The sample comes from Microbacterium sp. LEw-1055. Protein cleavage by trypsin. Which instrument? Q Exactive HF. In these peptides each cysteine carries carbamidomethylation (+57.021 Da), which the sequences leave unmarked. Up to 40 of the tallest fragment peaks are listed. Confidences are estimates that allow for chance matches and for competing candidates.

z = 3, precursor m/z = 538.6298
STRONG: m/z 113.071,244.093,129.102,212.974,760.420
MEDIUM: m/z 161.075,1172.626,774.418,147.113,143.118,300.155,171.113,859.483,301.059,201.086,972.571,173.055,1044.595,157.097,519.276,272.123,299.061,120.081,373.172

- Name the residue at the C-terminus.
  K = lysine.

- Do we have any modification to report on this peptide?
  No, there is none to report.

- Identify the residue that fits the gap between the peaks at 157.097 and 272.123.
  The residue mass of aspartate (D) is 115.027, which matches the gap of 115.026.

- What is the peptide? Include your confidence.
  VGDAVEALVLQKEDK
Match confidence: confident

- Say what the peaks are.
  {"a2": 129.102, "y1": 147.113, "b2": 157.097, "GDA internal": 244.093, "b3": 272.123, "AVE internal": 300.155, "y3-H2O": 373.172, "y4": 519.276, "y6": 760.420, "y7": 859.483, "y8": 972.571}

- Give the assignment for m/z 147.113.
  Identity of m/z 147.113: y1 - the last residue (K), charge 1+.

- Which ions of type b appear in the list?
  b2 and b3.